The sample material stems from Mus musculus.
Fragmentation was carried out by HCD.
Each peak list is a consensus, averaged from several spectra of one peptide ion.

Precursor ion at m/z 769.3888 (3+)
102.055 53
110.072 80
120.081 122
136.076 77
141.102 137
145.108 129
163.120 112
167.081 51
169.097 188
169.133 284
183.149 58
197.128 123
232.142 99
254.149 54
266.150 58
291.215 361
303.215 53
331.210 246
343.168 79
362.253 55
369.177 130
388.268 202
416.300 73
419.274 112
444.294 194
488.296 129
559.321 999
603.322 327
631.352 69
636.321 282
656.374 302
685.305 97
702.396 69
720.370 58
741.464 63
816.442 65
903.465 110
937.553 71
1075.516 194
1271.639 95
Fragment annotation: y(1) +K(itraq4) 291.215; y(2) +A 362.253; y(3) +G 419.274; y(12)++ 685.305; b(1) +(itraq4)-S 232.142; b(2) +V 331.210; b(3) +I 444.294; b(4) +D 559.321; b(5) +P 656.374; b(8) +IPA 937.553; y(4)-H3PO4 488.296; y(5)-H3PO4 603.322; y(6)-H3PO4 702.396; y(8)-H3PO4 903.465; y(10)-H3PO4 1075.516; y(12)-H3PO4 1271.639; y(12)-H3PO4++ 636.321; y(14)-H3PO4++ 720.370; a(2) 303.215; a(3) 416.300; internal PA-CO 141.102; internal PA 169.097; internal PV-CO 169.133; internal PV 197.128; internal PVG 254.149; internal PAP 266.150; internal PVGD 369.177; tag ion 145.108
Match: (itraq4)-SVIDPIPAPVGDSNVDS(ph)GAK(itraq4) (prob. 99%)
PTMs: an iTRAQ 4-plex tag on the N-terminus, phosphorylation on S17 and an iTRAQ 4-plex tag on K20 | Calculated monoisotopic mass: 2305.1446 Da | Intensity explained: 83% | Backbone bonds with an ion: 9 of 19 | From protein: Serine/threonine-protein kinase PAK 2 (Pak2, Q8CIN4) | Location: 197-216 | Order not shown by the fragments: I6-A8, P9-S17